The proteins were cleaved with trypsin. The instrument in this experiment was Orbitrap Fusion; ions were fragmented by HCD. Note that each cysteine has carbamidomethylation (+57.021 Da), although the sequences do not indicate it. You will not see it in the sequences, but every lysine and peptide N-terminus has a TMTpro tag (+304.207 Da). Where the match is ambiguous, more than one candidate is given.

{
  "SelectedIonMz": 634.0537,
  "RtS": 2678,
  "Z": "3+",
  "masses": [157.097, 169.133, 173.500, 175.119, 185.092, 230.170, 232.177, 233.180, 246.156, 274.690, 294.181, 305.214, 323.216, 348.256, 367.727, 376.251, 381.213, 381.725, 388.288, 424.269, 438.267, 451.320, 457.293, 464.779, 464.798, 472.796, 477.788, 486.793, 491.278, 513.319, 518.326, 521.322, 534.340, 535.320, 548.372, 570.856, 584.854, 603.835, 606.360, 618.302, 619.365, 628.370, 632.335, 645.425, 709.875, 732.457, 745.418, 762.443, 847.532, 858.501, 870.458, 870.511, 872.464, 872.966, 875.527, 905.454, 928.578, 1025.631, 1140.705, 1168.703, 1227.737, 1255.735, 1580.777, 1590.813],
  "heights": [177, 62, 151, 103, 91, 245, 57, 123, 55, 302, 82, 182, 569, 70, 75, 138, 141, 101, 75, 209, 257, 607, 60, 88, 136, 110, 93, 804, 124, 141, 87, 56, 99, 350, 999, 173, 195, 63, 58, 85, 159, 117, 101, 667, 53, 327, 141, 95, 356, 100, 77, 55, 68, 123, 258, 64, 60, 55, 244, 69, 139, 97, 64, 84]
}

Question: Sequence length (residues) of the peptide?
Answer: Number of residues: 12.

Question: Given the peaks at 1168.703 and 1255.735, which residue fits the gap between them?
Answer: The peaks are 87.032 apart, matching serine (S) with residue mass 87.032.

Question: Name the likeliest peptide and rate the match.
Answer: REATLPPVSPPK
ID confidence: 99%

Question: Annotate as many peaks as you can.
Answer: 451.320 y1, 548.372 y2, 274.690 y2++, 645.425 y3, 323.216 y3++, 732.457 y4, 928.578 y6, 1025.631 y7, 513.319 y7++, 762.443 b4, 381.725 b4++, 875.527 b5, 438.267 b5++, 486.793 b6++, 535.320 b7++, 1168.703 b8, 584.854 b8++, 1255.735 b9, 628.370 b9++, 745.418 b4-NH3, 858.501 b5-NH3, 477.788 b6-H2O++, 619.365 b9-H2O++, 847.532 a5, 1140.705 a8, 1227.737 a9, 157.097 internal SP-CO, 185.092 internal SP, 294.181 internal PPV, 381.213 internal PPVS, 305.214 whole tag

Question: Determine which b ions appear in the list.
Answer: b4, b5, b6, b7, b8 and b9.

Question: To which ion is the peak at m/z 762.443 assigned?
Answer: Ion: b4. m/z: 762.443. Corresponds to the first 4 residues (REAT), charge 1+.

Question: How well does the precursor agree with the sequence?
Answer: The m/z should be 634.0552 in theory, so the error is -2.4 ppm.